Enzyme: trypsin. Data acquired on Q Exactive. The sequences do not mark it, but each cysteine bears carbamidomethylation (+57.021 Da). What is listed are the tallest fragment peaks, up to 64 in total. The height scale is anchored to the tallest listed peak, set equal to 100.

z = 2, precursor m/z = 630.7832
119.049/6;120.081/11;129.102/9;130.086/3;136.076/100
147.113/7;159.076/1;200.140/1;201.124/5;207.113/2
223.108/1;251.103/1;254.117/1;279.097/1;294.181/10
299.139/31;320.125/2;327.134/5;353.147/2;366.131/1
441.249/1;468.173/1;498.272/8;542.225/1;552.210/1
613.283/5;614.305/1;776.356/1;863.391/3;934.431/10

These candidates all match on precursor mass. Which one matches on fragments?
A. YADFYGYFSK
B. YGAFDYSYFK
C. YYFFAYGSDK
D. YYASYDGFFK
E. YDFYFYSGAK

D
Counting the matched b and y ions gives 1 for A, 2 for B, 3 for C, 8 for D and 2 for E.

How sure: 0.99
What each peak is: 120.081 -> Imm-F, 129.102 -> y1-H2O, 130.086 -> y1-NH3, 136.076 -> Imm-Y, 147.113 -> y1, 159.076 -> internal-AS, 223.108 -> internal-SY-CO, 251.103 -> internal-SY, 279.097 -> internal-YD, 294.181 -> y2, 299.139 -> a2, 320.125 -> internal-DGF, 327.134 -> b2, 366.131 -> internal-SYD, 441.249 -> y3, 498.272 -> y4, 776.356 -> y6, 863.391 -> y7, 934.431 -> y8